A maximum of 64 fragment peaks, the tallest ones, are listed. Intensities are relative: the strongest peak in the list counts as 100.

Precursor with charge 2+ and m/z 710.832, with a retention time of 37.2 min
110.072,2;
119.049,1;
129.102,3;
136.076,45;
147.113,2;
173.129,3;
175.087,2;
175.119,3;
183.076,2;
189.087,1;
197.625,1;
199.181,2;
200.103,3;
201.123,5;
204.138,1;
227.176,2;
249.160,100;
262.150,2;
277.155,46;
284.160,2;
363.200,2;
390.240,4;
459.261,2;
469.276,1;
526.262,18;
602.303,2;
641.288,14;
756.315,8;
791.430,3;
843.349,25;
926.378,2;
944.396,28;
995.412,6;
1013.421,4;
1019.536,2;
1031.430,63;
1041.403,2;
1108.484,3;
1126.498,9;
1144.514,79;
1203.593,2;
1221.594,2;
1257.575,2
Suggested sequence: YILSTSDDYTSR, probability 99%
PTMs: none | Chemical formula: C61H93N15O24 | Monoisotopic mass: 1419.6518 Da | Matched intensity: 92% | Taxon: Sordaria macrospora | Neutral mass: 1419.649 Da
Marked peaks:
mz,ion
175.12,y1
262.15,y2
363.20,y3
526.26,y4
641.29,y5
756.32,y6
843.35,y7
944.40,y8
1031.43,y9
1144.51,y10
277.16,b2
390.24,b3
926.38,y8-H2O
1013.42,y9-H2O
1126.50,y10-H2O
459.26,b4-H2O
249.16,a2
173.13,int(LS-CO)
189.09,int(ST)
199.18,int(IL-CO)
201.12,int(LS)
227.18,int(IL)
136.08,immonium Y

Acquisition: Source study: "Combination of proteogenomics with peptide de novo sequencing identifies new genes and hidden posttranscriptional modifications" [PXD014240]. Organism of origin: Sordaria macrospora. Sample conditions: strain: R19027 (wild type); genotype: wild type; genome: PRJNA391581; material: mycelium; time: 7 days; medium: BMM liquid medium; method: trypsin digestion, pH 8. Digestion enzyme: trypsin.